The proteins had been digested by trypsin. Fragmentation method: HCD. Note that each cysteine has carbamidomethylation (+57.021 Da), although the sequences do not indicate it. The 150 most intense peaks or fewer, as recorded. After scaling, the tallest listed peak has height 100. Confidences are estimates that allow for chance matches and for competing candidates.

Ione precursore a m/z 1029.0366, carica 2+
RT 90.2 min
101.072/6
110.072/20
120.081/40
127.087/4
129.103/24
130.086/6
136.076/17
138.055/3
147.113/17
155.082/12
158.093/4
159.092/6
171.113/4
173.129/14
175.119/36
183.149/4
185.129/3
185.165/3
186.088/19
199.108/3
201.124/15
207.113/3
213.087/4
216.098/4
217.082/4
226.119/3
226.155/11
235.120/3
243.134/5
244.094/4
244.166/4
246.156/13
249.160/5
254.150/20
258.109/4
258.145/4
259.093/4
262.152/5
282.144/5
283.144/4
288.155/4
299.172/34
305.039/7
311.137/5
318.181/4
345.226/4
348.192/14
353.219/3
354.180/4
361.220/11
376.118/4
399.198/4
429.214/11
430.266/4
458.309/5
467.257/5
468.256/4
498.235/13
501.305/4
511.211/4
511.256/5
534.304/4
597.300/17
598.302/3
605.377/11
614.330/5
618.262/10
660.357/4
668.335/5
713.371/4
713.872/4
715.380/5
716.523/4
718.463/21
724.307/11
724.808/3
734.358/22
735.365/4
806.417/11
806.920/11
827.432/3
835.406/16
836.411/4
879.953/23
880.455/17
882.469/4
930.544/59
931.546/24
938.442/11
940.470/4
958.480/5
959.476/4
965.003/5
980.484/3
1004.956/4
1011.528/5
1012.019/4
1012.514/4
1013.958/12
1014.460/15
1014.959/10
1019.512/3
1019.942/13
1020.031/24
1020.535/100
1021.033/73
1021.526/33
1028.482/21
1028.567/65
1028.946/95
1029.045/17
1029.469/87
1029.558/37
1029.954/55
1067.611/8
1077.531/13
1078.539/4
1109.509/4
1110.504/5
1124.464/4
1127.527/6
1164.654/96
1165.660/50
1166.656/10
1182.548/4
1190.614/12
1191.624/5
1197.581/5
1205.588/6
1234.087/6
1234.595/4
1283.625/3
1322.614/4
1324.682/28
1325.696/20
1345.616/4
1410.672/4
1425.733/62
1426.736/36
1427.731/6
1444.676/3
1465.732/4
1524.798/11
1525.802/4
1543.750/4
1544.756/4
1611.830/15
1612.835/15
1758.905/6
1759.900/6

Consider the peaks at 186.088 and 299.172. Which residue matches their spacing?
The gap is 113.084, which matches leucine or isoleucine (L/I), residue mass 113.084.

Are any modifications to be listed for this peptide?
Negative.

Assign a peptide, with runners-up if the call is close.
{"QGIFSVTCPHPDIFLVAR": 0.99}

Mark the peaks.
101.07,a1
110.07,H immonium
120.08,F immonium
158.09,a2
171.11,int GI
173.13,int VT-CO
175.12,y1
186.09,b2
201.12,int VT
213.09,int PD
235.12,int PH
246.16,y2
282.14,b3-NH3
288.16,int SVT
299.17,b3
318.18,int GIF
345.23,y3
348.19,int IFS
429.21,b4-NH3
458.31,y4
534.30,y9++
605.38,y5
614.33,b6-H2O
713.37,y12++
713.87,y12++ iso1
715.38,b7-H2O
718.46,y6
806.42,y14++
806.92,y14++ iso1
879.95,y15++
880.46,y15++ iso1
930.54,y8
931.55,y8 iso1
965.00,y17++
1020.03,p-H2O++
1067.61,y9
1110.50,b10-NH3
1127.53,b10
1164.65,y10
1165.66,y10 iso1
1166.66,y10 iso2
1324.68,y11
1325.70,y11 iso1
1425.73,y12
1426.74,y12 iso1
1427.73,y12 iso2
1524.80,y13
1525.80,y13 iso1
1611.83,y14
1612.84,y14 iso1
1758.91,y15
1759.90,y15 iso1

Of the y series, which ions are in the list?
y1, y2, y3, y4, y5, y6, y8, y9, y10, y11, y12, y13, y14, y15 and y17.

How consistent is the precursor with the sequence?
The theoretical value, m/z 1029.0355, yields a relative error of +1.1 ppm.